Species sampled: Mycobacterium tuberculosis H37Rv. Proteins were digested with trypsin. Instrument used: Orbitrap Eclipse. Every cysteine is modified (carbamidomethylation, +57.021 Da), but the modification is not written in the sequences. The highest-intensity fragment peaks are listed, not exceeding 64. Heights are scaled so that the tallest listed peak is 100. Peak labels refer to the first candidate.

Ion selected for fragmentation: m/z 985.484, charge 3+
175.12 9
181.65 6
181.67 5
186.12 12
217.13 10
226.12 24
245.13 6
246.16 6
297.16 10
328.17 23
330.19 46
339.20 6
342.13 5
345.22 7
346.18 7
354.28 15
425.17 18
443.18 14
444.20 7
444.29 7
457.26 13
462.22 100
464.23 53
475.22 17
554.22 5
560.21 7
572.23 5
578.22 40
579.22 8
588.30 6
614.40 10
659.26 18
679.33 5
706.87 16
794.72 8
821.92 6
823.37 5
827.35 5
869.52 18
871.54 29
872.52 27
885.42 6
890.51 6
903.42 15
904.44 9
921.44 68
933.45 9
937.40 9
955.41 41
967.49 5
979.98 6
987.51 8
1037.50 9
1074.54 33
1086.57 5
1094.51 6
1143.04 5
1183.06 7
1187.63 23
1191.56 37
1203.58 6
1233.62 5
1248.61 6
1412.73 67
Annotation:
175.12 y1 +R
246.16 y2 +A
345.22 y3 +V
444.29 y4 +V
614.40 y6 +GL
987.51 y9 +DEE
1074.54 y10 +S
1187.63 y11 +L
1412.73 y13 +PQ
706.87 y13²⁺
572.23 b6
659.26 b7 +S
827.35 b9 +PA
955.41 b10 +Q
554.22 b6-H2O
937.40 b10-H2O
297.16 PAQ internal
328.17 PFT-H2O internal
339.20 IPQ internal
346.18 PFT internal
475.22 PFTE internal
588.30 PFTEI internal
Plausible peptides: {"DPNSSASPAQPFTEIPQLSDEEGLVVAR": 0.90}
PTMs: none
Elemental formula: C127H200N34O47
Monoisotopic mass: 2953.4305 Da
Backbone bonds with an ion: 13 of 27
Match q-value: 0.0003
Source protein: AP-4-A phosphorylase (Rv2613c, P9WMK9)
Protein's organism: Mycobacterium tuberculosis
Neutral mass: 2953.430 Da